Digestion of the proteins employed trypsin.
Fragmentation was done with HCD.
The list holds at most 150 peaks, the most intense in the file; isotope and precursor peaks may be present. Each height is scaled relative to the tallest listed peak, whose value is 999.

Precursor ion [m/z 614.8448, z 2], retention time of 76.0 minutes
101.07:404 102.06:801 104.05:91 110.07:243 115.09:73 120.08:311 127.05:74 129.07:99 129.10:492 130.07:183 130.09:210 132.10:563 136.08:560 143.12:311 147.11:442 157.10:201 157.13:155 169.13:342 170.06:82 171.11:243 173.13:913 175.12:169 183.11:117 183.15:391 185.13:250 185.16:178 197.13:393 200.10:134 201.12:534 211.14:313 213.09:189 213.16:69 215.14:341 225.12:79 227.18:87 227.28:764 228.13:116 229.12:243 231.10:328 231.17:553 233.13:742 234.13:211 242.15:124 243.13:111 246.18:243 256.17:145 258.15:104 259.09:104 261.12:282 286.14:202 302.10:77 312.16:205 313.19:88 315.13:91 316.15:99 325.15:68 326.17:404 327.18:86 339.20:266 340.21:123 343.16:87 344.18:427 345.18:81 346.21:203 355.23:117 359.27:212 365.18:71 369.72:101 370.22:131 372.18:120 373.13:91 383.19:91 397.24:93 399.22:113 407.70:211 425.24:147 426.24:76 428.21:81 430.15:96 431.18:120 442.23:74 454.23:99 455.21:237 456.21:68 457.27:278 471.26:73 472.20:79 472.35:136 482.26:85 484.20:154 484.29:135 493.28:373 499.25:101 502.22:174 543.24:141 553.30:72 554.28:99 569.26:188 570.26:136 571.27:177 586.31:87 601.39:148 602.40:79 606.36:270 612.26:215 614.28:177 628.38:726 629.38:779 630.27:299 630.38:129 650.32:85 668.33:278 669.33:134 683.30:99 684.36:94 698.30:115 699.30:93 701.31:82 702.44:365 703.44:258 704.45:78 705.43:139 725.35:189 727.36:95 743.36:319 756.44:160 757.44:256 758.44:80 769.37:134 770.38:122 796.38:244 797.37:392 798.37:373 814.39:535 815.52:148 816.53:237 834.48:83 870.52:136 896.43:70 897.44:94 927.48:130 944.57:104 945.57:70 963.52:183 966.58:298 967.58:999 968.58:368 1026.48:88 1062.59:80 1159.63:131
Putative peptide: SLDDAQIALAVI (confident, 99%)
Modifications: none; Elemental formula: C54H93N13O19; Calculated mass: 1227.6711 Da; Precursor error: +3.2 ppm; Explained intensity: 22%; Observed mass: 1227.675 Da; Cleavage: one end was not made by the enzyme; Order not shown by the fragments: S1-L2
Peak assignments: 132.10 [y_1] | 231.17 [y_2] | 201.12 [b_2] | 316.15 [b_3] | 431.18 [b_4] | 502.22 [b_5] | 630.27 [b_6] | 743.36 [b_7] | 814.39 [b_8] | 927.48 [b_9] | 213.16 [y_2-H2O] | 183.11 [b_2-H2O] | 484.20 [b_5-H2O] | 612.26 [b_6-H2O] | 725.35 [b_7-H2O] | 796.38 [b_8-H2O] | 797.37 [b_8-NH3] | 173.13 [a_2] | 256.17 [internal ALA] | 302.10 [internal DDA] | 313.19 [internal AQI] | 315.13 [internal DAQ] | 355.23 [internal ALAV] | 428.21 [internal DAQI] | 430.15 [internal DDAQ] | 101.07 [immonium Q] | 798.37 [b_8-NH3 iso1]